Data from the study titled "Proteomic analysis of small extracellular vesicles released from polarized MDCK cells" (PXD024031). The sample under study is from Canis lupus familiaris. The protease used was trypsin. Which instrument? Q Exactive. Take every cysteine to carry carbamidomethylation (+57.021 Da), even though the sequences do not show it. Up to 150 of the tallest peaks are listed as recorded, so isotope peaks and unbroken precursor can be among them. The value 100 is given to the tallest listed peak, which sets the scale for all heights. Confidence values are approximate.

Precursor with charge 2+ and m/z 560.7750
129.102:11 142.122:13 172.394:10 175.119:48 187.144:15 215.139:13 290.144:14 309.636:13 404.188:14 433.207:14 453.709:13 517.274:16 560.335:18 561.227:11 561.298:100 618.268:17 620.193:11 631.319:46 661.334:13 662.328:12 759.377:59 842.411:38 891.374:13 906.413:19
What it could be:
#1 LTM(ox)QNLNDR - 65%
#2 ITM(ox)QNLNDR - 30%
The I/L forms fit the peaks equally well.
Measured neutral mass: 1119.535 Da
Annotated peaks, taking the likeliest candidate:
m/z 175.119: y1+
m/z 290.144: y2+
m/z 404.188: y3+
m/z 517.274: y4+
m/z 631.319: y5+
m/z 759.377: y6+
m/z 906.413: y7+
m/z 453.709: y7++
m/z 215.139: b2+
m/z 842.411: y7-CH4SO+
m/z 187.144: a2+